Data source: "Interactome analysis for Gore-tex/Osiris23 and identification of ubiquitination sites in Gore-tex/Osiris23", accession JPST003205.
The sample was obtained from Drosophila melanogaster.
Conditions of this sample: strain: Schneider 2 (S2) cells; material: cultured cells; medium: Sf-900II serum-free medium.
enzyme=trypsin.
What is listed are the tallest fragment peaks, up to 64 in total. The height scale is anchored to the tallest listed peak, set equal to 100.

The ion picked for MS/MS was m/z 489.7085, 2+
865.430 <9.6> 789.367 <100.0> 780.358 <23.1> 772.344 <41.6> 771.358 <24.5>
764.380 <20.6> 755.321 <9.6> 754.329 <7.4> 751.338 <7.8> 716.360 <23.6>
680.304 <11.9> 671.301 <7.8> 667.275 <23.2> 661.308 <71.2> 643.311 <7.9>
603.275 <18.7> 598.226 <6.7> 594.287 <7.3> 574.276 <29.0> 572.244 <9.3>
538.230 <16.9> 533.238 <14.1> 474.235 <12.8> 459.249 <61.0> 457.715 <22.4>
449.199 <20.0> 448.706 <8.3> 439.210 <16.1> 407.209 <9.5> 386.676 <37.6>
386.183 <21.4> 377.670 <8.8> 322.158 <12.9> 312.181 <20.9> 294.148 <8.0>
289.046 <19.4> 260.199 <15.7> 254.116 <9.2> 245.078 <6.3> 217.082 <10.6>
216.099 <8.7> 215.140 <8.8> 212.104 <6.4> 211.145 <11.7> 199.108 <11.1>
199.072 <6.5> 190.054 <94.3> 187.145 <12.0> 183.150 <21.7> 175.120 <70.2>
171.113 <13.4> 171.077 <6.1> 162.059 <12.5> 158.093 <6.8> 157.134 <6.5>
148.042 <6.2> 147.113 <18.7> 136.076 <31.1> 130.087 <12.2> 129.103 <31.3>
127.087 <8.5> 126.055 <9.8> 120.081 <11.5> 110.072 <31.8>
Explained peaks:
| m/z | ion |
|---|---|
| 789.367 | y6 |
| 190.054 | b1 |
| 661.308 | y5 |
| 175.120 | y1 |
| 459.249 | y3 |
| 772.344 | y6-NH3 |
| 386.676 | y6-NH3++ |
| 110.072 | imm. H |
| 574.276 | y4 |
| 771.358 | y6-H2O |
| 457.715 | parent-CH4SO++ |
| 386.183 | y6-H2O++ |
| 312.181 | y2 |
| 162.059 | a1 |
| 120.081 | imm. F |
| 254.116 | b2-CH4SO |
| 216.099 | int(QS) |
| 158.093 | y1-NH3 |
Match: (+42.01)-M(+15.99)QSDFHR
ID confidence: very strong
Modifications: acetylation on the N-terminus and oxidation on M1; Elemental formula: C40H59N13O14S; Calculated mass: 977.4025 Da; Precursor error: -0.1 ppm; Matched intensity: 53%; Protein: Eukaryotic translation initiation factor 4E1 (eIF4E1, P48598)